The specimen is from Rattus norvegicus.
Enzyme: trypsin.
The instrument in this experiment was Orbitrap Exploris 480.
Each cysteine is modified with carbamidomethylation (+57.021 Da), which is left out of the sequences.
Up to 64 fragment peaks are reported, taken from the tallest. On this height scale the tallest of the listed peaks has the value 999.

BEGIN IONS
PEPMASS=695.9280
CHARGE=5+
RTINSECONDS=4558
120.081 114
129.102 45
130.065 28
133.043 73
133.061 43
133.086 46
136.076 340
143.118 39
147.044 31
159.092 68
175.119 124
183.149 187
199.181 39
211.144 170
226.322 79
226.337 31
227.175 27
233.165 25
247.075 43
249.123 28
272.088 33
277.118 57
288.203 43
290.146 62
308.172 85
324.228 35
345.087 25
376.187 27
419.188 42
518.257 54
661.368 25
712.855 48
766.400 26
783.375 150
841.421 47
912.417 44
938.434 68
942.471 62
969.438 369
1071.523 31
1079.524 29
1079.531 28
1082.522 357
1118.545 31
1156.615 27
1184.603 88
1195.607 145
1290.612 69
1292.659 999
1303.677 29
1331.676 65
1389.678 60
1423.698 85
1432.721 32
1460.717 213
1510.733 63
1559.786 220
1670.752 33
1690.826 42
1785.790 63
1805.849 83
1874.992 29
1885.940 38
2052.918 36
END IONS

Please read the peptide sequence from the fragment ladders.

The precursor's neutral mass is 3474.604 Da, given m/z 695.9280 and charge 5+.

y series from the C-terminal end, starting value H2O + H+ (19.018):
y1 175.119: +156.101 = R
y2 290.146: +115.027 = D
y3 419.188: +129.042 = E
y4 518.257: +99.069 = V
y6 783.375: +265.118 = a gap that could be H + Q
y7 912.417: +129.042 = E
y8 969.438: +57.021 = G
y9 1082.522: +113.084 = L/I
y10 1195.607: +113.085 = L/I
y11 1292.659: +97.052 = P
y12 1423.698: +131.039 = M
y13 1510.733: +87.035 = S
y14 1670.752: +160.019 = C(+57.02)
y15 1785.790: +115.038 = D
What is left from the last y ion to MH+: 1689.82 = a stretch of undetermined residues

b series, N-terminal end first, starting from the mass of a proton (1.007):
b? 308.172: +307.165 = a stretch of undetermined residues
b? 1071.523: +763.351 = a stretch of undetermined residues
b? 1184.603: +113.080 = L/I
b? 1331.676: +147.073 = F
b? 1460.717: +129.041 = E
b? 1559.786: +99.069 = V
b? 1690.826: +131.040 = M
b? 1805.849: +115.023 = D
b? 2052.918: +247.069 = a gap that could be C(+57.02) + S

These steps get as far as {307.165}{763.351}LFEVMDCSMPLLGE{265.118}VEDR, leaving the gaps open. Any L could be I.

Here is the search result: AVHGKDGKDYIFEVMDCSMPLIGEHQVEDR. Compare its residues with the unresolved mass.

AVH weighs 307.164, for the gap of 307.165.
GKDGKDY weighs 763.350, for the gap of 763.351.
HQ weighs 265.117, for the gap of 265.118.
The whole peptide comes to 3474.601 Da, against 3474.604 measured.

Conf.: confident
Matched peaks: 1292.66 -> y11 | 969.44 -> y8 | 1082.52 -> y9 | 136.08 -> immonium Y | 1559.79 -> b14 | 1460.72 -> b13 | 183.15 -> internal-PL-28 | 211.14 -> internal-PL | 783.38 -> y6 | 1195.61 -> y10 | 175.12 -> y1 | 120.08 -> immonium F | 1184.60 -> b11 | 308.17 -> b3 | 1423.70 -> y12 | 1805.85 -> b16 | 133.04 -> immonium C(cam) | 1331.68 -> b12 | 1510.73 -> y13 | 1785.79 -> y15 | 290.15 -> y2 | 277.12 -> internal-FE | 518.26 -> y4 | 912.42 -> y7 | 247.08 -> internal-MD | 419.19 -> y3 | 1690.83 -> b15 | 143.12 -> a2 | 199.18 -> internal-LI-28 | 2052.92 -> b18 | 324.23 -> internal-PLI | 1670.75 -> y14 | 1432.72 -> a13 | 1071.52 -> b10 | 1303.68 -> a12 | 249.12 -> internal-FE-28 | 1156.62 -> a11 | 376.19 -> internal-FEV | 227.18 -> internal-LI